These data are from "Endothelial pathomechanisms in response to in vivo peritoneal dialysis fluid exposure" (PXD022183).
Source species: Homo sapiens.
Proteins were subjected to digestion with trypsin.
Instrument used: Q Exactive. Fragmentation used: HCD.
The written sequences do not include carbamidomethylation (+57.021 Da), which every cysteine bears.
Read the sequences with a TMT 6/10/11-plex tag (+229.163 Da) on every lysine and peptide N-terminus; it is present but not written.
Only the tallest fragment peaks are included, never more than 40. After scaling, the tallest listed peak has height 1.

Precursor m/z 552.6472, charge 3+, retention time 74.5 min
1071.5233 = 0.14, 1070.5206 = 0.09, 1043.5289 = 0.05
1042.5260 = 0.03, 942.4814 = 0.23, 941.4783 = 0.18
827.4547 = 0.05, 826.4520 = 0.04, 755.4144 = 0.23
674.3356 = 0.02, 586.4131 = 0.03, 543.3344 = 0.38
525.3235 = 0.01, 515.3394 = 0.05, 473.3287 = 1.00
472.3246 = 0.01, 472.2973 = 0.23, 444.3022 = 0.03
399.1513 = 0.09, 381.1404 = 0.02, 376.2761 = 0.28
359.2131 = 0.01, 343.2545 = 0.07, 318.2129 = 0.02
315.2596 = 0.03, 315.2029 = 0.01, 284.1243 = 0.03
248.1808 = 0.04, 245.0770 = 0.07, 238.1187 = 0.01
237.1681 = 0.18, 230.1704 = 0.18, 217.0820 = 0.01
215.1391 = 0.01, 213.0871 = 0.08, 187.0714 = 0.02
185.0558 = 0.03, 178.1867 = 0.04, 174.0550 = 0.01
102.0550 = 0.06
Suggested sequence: LEAPDADELPK
Match confidence: confident, 99%
Modified residues: only the fixed ones | Chemical formula: C68[13C]8H124N14[15N]2O24 | Bond coverage: 9 of 10 | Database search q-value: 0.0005 | Species: Homo sapiens
Fragment matches: 102.0550 = immonium E; 187.0714 = int. DA; 213.0871 = int. PD; 217.0820 = int. DE-CO; 230.1704 = tag ion; 237.1681 = y2²⁺; 245.0770 = int. DE; 284.1243 = int. APD; 315.2596 = a1; 343.2545 = b1; 376.2761 = y1; 399.1513 = int. PDAD; 444.3022 = a2; 472.2973 = b2; 473.3287 = y2; 515.3394 = a3; 525.3235 = b3-H2O; 543.3344 = b3; 586.4131 = y3; 755.4144 = b5; 826.4520 = b6; 941.4783 = b7; 1042.5260 = a8; 1070.5206 = b8